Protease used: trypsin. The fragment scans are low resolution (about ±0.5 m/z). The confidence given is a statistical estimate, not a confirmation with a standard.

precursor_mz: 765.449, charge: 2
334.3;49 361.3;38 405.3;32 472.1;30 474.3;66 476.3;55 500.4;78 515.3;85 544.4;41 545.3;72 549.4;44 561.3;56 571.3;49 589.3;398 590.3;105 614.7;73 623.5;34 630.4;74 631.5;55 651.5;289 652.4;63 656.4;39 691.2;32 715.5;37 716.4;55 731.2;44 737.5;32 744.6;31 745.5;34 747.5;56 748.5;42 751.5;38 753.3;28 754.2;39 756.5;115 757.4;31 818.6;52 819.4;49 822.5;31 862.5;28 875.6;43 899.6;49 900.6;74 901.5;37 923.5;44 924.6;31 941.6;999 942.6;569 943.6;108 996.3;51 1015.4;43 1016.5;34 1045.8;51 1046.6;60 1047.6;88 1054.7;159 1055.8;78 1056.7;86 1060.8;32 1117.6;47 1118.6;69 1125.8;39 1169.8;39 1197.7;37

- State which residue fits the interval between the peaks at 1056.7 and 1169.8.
  Observed 113.1, residue mass 113.1, matched to leucine or isoleucine (L/I).

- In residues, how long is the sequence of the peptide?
  It contains 15 residues.

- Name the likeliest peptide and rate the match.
  AFADALPLTGVILTK (confident, 99%)

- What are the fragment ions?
  361.3  y3
405.3  b4
474.3  y4
476.3  b5
561.3  a6
571.3  b6-H2O
589.3  b6
590.3  b6+i
630.4  y6
656.4  y13^2
756.5  p-H2O^2
900.6  b9
901.5  b9+i
923.5  y9-H2O
941.6  y9
942.6  y9+i
1054.7  y10
1055.8  y10+i
1056.7  b11
1125.8  y11
1169.8  b12